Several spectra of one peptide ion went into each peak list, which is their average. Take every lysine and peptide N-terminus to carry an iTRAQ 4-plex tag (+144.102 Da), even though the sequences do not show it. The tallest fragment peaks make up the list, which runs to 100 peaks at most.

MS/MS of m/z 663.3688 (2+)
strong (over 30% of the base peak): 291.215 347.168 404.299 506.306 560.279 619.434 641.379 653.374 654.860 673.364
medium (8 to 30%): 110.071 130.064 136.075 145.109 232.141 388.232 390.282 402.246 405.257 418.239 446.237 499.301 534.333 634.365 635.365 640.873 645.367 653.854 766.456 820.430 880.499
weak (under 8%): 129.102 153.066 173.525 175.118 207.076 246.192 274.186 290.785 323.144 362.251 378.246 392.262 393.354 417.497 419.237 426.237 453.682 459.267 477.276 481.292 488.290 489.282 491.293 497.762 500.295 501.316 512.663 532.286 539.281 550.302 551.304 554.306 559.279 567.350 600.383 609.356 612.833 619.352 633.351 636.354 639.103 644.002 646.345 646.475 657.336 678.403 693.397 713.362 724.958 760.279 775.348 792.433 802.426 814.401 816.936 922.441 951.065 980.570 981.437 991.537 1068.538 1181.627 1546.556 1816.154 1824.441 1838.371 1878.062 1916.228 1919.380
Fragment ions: y1 +K at 291.215, y2 +N at 405.257, y3 +T at 506.306, y4 +F at 653.374, y5 +I at 766.456, y6 +N at 880.499, b1 +S at 232.141, b2 +D at 347.168, b3 +V at 446.237, b4 +N at 560.279, b5 +I at 673.364, b6 +F at 820.430, y1-NH3 at 274.186, y2-NH3 at 388.232, y3-H2O at 488.290, y3-NH3 at 489.282, y4-H2O at 635.365, y4-NH3 at 636.354, b6-H2O at 802.426, a3 at 418.239, a4 at 532.286, a5 at 645.367, a6 at 792.433, p-NH3(2+) at 654.860, whole tag at 145.109
Assignment: SDVNIFTNK, secure, 99%
Modified residues: only the fixed ones; Theoretical neutral mass: 1324.7231 Da; Backbone bonds with an ion: 8 of 8; Order not shown by the fragments: none

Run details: Derived from Plasmodium falciparum. Acquired with HCD fragmentation.